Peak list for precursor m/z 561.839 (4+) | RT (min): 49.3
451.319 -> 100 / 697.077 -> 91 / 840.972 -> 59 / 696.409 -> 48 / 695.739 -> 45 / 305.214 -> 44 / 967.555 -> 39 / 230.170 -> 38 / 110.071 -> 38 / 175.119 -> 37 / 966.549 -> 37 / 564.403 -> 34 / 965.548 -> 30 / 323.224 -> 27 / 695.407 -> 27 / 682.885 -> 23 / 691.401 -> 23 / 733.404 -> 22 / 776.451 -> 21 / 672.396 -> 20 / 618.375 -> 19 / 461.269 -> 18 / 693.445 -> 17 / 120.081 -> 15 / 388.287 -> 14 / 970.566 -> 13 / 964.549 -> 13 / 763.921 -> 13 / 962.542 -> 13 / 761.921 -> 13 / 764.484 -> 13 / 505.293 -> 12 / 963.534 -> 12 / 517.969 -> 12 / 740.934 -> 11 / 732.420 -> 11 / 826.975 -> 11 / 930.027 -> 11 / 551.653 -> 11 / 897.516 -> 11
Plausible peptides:
1) (+304.21)-TK(+304.21)REQ(+0.98)EVAELK(+304.21) (95%)
Modified residues: a TMTpro tag on the N-terminus, a TMTpro tag on K2, deamidation on Q5 and a TMTpro tag on K11
Theoretical neutral mass: 2243.3307 Da
Share of listed intensity explained: 37%
Backbone bonds with an ion: 5 of 10
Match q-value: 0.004
Stretches of unproven order: T1-E6
Peaks accounted for: 305.21 cleaved tag; 451.32 y1; 461.27 b6 3+; 517.97 b8 3+; 564.40 y2; 682.89 b6-NH3 2+; 691.40 b6 2+; 693.45 y3; 732.42 b7-NH3 2+; 740.93 b7 2+; 764.48 y4; 776.45 b8 2+; 840.97 b9 2+; 897.52 b10 2+

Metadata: The sample was obtained from Homo sapiens. Proteolytic enzyme: trypsin. Acquisition: HCD on Orbitrap Exploris 480.